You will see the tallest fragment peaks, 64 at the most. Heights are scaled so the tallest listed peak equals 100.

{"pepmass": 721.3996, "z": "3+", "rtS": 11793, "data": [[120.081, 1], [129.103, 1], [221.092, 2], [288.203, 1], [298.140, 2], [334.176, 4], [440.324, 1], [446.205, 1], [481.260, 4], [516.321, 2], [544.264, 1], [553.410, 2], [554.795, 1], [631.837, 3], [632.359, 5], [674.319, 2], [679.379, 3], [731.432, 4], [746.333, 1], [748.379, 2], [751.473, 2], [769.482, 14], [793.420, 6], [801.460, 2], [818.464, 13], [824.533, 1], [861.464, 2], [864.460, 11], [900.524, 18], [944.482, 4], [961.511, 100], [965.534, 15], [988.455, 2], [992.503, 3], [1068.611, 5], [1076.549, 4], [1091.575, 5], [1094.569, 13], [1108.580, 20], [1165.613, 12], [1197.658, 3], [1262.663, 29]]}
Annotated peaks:
* 632.36 = y5
* 731.43 = y6 +V
* 818.46 = y7 +S
* 965.53 = y8 +F
* 1094.57 = y9 +E
* 1165.61 = y10 +A
* 1262.66 = y11 +P
* 631.84 = y11^2
* 440.32 = b4
* 553.41 = b5 +L
* 769.48 = b7 +SE
* 900.52 = b8 +M
* 1068.61 = b10 +PA
* 1197.66 = b11 +E
* 129.10 = y1-18
* 751.47 = b7-18
* 298.14 = internal PAE
* 334.18 = internal FSV
* 120.08 = Imm-F
Top hit: KLVVLSEMPAEFSVDELKK 99%
Modifications: none
Formula: C98H164N22O30S
Monoisotopic mass: 2161.1704 Da
Precursor mass error: +3.0 ppm
Cleavages seen: 10 of 18
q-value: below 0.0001
Taxon: Toxoplasma gondii
Measured neutral mass: 2161.177 Da
Residues the ladder does not order: K1-V4, S6-E7, D15-K19

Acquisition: The study covers Homo sapiens and Toxoplasma gondii RH. The sample: strain: RH AP2XII-1 mAID / AP2XI-2 mAID; material: infected human foreskin fibroblast cells; genotype: AP2XII-1 and AP2XI-2 conditional double knockdown (auxin-inducible degron); treatment: indole-3-acetic acid (AP2 depletion); time: 48 h; medium: DMEM with 10% fetal bovine serum. Digestion was done with trypsin. MS used: Q Exactive HF.